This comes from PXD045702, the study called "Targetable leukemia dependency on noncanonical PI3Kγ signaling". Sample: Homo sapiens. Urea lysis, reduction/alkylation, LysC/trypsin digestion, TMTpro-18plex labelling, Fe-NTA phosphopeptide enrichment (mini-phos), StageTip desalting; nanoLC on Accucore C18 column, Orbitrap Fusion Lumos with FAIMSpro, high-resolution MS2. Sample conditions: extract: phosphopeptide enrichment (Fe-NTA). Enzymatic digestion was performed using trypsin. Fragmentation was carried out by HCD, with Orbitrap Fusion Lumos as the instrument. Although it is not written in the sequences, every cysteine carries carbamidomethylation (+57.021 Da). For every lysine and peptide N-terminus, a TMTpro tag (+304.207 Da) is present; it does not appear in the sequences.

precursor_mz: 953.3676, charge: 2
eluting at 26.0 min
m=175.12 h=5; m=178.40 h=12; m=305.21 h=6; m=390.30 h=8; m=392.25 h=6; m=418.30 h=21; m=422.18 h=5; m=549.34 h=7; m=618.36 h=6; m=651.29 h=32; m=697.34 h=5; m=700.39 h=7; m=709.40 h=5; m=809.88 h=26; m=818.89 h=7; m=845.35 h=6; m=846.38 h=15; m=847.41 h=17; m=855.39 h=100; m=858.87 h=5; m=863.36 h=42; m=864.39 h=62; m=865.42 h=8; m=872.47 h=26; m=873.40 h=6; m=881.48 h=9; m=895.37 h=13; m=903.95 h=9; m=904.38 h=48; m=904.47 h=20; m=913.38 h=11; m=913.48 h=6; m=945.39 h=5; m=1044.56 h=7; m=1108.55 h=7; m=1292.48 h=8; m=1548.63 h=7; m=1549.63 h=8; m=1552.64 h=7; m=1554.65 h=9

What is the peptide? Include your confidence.
IMS[Phospho]CS[Phospho]PDTQCSR - 0.99

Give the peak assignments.
175.12,y(1)
305.21,tag ion
390.30,a(1)
418.30,b(1)
422.18,y(3)
549.34,b(2)
618.36,b(3)-H3PO4
651.29,y(5)
845.35,y(7)-H2O
863.36,y(7)
904.38,prec-H3PO4^2
945.39,b(5)-H3PO4

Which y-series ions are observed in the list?
y1, y3, y5 and y7.